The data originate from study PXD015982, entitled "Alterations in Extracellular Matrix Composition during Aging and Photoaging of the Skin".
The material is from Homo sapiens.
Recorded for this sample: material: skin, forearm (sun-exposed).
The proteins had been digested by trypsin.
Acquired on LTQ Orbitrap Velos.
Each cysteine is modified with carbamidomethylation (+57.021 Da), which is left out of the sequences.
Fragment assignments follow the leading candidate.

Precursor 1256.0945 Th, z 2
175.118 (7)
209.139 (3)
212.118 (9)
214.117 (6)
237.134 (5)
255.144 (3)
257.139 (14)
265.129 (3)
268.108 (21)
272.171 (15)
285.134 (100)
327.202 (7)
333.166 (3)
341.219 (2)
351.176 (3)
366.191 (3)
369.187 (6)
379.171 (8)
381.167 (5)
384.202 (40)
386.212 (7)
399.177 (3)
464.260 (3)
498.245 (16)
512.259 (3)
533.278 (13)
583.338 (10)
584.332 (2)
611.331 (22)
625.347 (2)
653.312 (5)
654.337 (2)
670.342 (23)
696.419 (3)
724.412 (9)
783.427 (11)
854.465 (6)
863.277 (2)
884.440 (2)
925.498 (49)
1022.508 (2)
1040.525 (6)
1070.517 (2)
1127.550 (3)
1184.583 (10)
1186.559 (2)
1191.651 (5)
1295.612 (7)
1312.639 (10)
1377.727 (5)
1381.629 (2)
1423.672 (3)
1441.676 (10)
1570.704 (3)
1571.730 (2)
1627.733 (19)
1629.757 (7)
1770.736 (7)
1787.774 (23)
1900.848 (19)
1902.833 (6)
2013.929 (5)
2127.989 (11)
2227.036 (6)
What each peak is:
| m/z | ion |
|---|---|
| 175.118 | y1+ |
| 209.139 | int HV-CO |
| 214.117 | int VN |
| 237.134 | int HV |
| 255.144 | y2-NH3+ |
| 257.139 | a2+ |
| 272.171 | y2+ |
| 285.134 | b2+ |
| 327.202 | int VNL |
| 341.219 | int NLL |
| 351.176 | int HVN |
| 366.191 | b3-H2O+ |
| 369.187 | y3-NH3+ |
| 384.202 | b3+ |
| 386.212 | y3+ |
| 399.177 | int HFN |
| 464.260 | int HVNL |
| 498.245 | b4+ |
| 512.259 | int LHFN |
| 533.278 | y4+ |
| 583.338 | a5+ |
| 611.331 | b5+ |
| 653.312 | y5-NH3+ |
| 670.342 | y5+ |
| 696.419 | a6+ |
| 724.412 | b6+ |
| 783.427 | y6+ |
| 854.465 | y7+ |
| 884.440 | b7+ |
| 925.498 | y8+ |
| 1022.508 | y9-H2O+ |
| 1040.525 | y9+ |
| 1070.517 | b9+ |
| 1127.550 | y10+ |
| 1184.583 | y11+ |
| 1295.612 | y12-NH3+ |
| 1312.639 | y12+ |
| 1423.672 | y13-H2O+ |
| 1441.676 | y13+ |
| 1570.704 | y14+ |
| 1627.733 | y15+ |
| 1770.736 | y16-NH3+ |
| 1787.774 | y16+ |
| 1900.848 | y17+ |
| 2013.929 | y18+ |
| 2127.989 | y19+ |
| 2227.036 | y20+ |
Candidates:
1. FHVNLLCGEEQGSDAALHFNPR | 0.99
Molecular formula: C109H163N33O34S; Calculated mass: 2510.1761 Da; Explained intensity: 86%; Precursor neutral mass: 2510.174 Da; Order taken from the database: F1-H2